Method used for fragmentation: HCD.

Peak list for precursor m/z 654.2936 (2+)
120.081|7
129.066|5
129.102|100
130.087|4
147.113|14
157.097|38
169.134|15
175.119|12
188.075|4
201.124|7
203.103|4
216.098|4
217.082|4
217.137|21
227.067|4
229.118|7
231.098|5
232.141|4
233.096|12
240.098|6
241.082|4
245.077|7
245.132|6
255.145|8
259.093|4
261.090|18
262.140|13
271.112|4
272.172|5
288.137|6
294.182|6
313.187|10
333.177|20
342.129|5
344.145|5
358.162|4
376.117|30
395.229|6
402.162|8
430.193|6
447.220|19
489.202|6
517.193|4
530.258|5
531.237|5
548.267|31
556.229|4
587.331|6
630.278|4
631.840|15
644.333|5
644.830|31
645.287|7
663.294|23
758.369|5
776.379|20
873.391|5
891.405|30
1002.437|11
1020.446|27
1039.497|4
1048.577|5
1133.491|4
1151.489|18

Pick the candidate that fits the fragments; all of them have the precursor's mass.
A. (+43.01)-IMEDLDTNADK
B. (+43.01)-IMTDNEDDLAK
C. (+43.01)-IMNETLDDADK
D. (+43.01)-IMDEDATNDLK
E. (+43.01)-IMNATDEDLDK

(A)
Matches among the b and y ions: 13 for A, 5 for B, 7 for C, 6 for D and 6 for E.

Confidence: 0.99
Marked peaks: 129.102 [a1]; 130.087 [y1-17]; 147.113 [y1]; 157.097 [b1]; 201.124 [int. DL-28]; 216.098 [int. TN]; 217.082 [int. DT]; 227.067 [int. ED-18]; 229.118 [int. DL]; 233.096 [int. ME-28]; 245.077 [int. ED]; 261.090 [int. ME]; 262.140 [y2]; 288.137 [b2]; 333.177 [y3]; 344.145 [int. DLD]; 358.162 [int. EDL]; 376.117 [int. MED]; 402.162 [int. DTNA]; 430.193 [y4-17]; 447.220 [y4]; 489.202 [int. MEDL]; 530.258 [y5-18]; 531.237 [y5-17]; 548.267 [y5]; 645.287 [b5]; 663.294 [y6]; 758.369 [y7-18]; 776.379 [y7]; 873.391 [y8-18]; 891.405 [y8]; 1002.437 [y9-18]; 1020.446 [y9]; 1151.489 [y10]